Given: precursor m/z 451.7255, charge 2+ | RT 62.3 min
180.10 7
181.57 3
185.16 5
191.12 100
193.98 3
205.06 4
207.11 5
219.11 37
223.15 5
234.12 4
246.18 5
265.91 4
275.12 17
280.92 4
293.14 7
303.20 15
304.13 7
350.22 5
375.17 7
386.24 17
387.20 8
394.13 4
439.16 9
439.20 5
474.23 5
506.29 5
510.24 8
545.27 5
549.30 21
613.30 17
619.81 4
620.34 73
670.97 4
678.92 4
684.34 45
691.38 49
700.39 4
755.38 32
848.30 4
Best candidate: FAAYM[Oxidation]GVK (99%)
Mods: oxidation on M5 | Formula: C42H63N9O11S | Calculated mass: 901.4368 Da | Explained intensity: 76% | From protein: DegT/DnrJ/EryC1/StrS family protein (CT1151, Q8KDA3) | Precursor neutral mass: 901.436 Da | Residues whose order the peaks leave open: Y4-M5, V7-K8
Marked peaks:
mz,ion
191.12,a2
205.06,internal M[Oxidation]G
219.11,b2
246.18,y2
303.20,y3
304.13,internal M[Oxidation]GV
386.24,y4-CH4SO
439.16,internal AYM[Oxidation]G
549.30,y5-CH4SO
613.30,y5
620.34,y6-CH4SO
684.34,y6
691.38,y7-CH4SO
755.38,y7

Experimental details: Source organism: Chlorobaculum tepidum TLS. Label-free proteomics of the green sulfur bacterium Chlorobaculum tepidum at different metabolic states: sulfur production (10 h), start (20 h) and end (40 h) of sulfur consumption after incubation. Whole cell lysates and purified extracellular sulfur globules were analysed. Cleaved with trypsin. Acquired with HCD fragmentation.